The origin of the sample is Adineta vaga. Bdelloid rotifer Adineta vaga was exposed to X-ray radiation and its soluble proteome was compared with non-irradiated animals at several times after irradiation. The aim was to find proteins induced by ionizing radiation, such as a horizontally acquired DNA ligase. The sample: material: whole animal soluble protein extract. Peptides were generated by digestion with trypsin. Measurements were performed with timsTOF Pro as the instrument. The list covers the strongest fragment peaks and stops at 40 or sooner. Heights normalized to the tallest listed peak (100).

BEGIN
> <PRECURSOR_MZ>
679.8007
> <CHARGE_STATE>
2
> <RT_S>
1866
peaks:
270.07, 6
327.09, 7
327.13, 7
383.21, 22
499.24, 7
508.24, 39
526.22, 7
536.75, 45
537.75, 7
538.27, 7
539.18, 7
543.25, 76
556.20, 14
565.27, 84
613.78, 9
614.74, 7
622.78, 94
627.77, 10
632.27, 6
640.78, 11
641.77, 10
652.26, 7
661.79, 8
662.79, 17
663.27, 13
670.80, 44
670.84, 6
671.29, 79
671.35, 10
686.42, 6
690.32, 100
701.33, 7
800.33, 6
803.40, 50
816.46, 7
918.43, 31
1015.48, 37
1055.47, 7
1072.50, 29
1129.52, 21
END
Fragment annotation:
b3-NH3: 270.07
b4-NH3: 327.09
int. DGGP: 327.13
y3: 383.21
y8-H2O^2: 499.24
y8^2: 508.24
y4-NH3: 526.22
y9^2: 536.75
b6-NH3: 539.18
y4: 543.25
b6: 556.20
y10^2: 565.27
y11-H2O^2: 613.78
y11^2: 622.78
b7-NH3: 652.26
p-H2O^2: 670.80
p-NH3^2: 671.29
y5: 690.32
y6: 803.40
y7: 918.43
y8: 1015.48
y9-NH3: 1055.47
y9: 1072.50
y10: 1129.52
Proposed peptide: NDGGPDLFC[+57.0215]HAR - near certain
Mods: carbamidomethylation on C9
Explained intensity: 86%
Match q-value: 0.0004
Protein match: CSD domain-containing protein (XAT740_LOCUS18800, A0A814PR78)
Stretches of unproven order: H10-R12